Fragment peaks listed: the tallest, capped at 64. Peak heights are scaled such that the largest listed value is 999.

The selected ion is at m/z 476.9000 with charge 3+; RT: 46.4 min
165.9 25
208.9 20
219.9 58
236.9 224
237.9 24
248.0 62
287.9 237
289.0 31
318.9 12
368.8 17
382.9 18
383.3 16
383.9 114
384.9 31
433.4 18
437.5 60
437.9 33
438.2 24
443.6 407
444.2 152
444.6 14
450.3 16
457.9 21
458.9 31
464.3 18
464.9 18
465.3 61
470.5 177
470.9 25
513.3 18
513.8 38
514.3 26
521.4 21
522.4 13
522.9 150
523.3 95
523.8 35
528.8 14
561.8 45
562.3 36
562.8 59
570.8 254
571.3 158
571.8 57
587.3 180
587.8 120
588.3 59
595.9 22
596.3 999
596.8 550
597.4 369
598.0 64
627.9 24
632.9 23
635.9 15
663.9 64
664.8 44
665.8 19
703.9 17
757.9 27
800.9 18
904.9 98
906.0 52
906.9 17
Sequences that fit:
- VHFPFHTC(+57.02)DLR, probability 99%
Modified residues: carbamidomethylation on C8
Monoisotopic mass: 1427.6768 Da
Precursor mass error: +0.9 ppm
Share of listed intensity explained: 44%
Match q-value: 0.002
Order not fixed by the main ion series: P4-D9, L10-R11
Fragment assignments: 208.9 = a2, 236.9 = b2, 287.9 = y2, 383.9 = b3, 443.6 = y10 3+, 522.9 = y8 2+, 570.8 = b9 2+, 587.8 = y9-H2O 2+, 596.3 = y9 2+

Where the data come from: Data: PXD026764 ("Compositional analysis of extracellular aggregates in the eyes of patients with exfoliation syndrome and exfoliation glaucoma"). Material from Homo sapiens was analysed. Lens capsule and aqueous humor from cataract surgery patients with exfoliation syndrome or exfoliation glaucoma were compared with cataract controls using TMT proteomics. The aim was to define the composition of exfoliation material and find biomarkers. Sample details: material: lens capsule; fraction: 23% acetonitrile elution step. The proteins underwent trypsin digestion. The peptide ions were fragmented by CID; the mass spectrometer was Orbitrap Fusion. Low-resolution MS/MS; allow 0.5 m/z on fragment masses.